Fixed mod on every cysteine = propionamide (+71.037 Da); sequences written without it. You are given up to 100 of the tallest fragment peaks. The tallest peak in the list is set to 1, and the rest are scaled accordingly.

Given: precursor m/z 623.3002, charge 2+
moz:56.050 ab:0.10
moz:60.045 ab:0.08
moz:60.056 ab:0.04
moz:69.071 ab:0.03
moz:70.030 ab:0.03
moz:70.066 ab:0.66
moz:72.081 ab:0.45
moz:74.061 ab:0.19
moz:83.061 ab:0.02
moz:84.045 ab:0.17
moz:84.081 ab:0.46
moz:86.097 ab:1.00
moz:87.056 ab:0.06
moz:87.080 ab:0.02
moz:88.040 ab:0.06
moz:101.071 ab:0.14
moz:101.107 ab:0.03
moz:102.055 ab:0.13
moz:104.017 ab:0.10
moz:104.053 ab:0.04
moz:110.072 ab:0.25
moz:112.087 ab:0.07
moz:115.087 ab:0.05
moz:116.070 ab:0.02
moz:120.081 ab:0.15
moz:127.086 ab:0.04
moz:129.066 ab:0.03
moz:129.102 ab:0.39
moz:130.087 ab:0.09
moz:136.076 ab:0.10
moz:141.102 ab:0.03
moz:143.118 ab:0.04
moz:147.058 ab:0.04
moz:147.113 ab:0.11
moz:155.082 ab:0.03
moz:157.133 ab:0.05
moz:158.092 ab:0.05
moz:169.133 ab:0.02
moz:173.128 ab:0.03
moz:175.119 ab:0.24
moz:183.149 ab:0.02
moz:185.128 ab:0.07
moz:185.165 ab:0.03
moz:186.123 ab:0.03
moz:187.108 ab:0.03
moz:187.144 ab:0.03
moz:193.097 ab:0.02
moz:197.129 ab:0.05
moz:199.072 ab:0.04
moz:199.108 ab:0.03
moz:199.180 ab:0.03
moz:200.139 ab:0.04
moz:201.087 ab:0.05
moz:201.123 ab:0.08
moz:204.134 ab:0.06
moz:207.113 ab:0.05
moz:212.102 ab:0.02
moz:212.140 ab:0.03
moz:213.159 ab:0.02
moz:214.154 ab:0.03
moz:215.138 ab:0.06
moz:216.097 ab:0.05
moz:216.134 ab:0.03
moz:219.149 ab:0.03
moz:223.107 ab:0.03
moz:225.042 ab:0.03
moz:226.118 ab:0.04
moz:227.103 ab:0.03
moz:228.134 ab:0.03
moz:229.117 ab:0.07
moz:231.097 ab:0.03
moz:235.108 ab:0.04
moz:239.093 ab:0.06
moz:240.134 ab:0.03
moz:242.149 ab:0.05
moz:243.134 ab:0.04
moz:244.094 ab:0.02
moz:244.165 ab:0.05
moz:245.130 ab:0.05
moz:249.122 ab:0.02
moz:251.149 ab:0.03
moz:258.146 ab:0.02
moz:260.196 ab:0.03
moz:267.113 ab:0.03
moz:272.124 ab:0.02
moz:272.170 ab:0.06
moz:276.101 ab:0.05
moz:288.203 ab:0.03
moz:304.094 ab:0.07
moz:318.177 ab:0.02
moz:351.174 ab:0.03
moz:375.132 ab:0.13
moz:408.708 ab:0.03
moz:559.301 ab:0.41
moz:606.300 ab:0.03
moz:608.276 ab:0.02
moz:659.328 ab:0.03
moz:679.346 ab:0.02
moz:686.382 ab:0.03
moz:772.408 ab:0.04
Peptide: CEAVIGHFNGK [near certain]
Modifications: only the fixed ones
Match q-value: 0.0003
Protein's organism: Homo sapiens
Measured neutral mass: 1244.586 Da
Order taken from the database: C1-E2, G6-F8
Assignments: immonium V 72.08; immonium E-H2O 84.05; immonium K-NH3 84.08; immonium L/I 86.10; immonium N 87.06; immonium K 101.11; immonium E 102.06; immonium H 110.07; immonium F 120.08; y1-H2O 129.10; y1-NH3 130.09; a1 147.06; y1 147.11; y2-H2O 186.12; y2-NH3 187.11; y2 204.13; a2 276.10; b2 304.09; y3 318.18; b3 375.13; y6 659.33; y7 772.41

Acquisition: Taxon: Homo sapiens. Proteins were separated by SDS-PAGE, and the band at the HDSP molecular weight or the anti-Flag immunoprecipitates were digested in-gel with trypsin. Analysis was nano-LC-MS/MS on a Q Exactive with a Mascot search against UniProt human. Peptides were generated by digestion with trypsin. Spectra were recorded on Q Exactive HF using HCD fragmentation.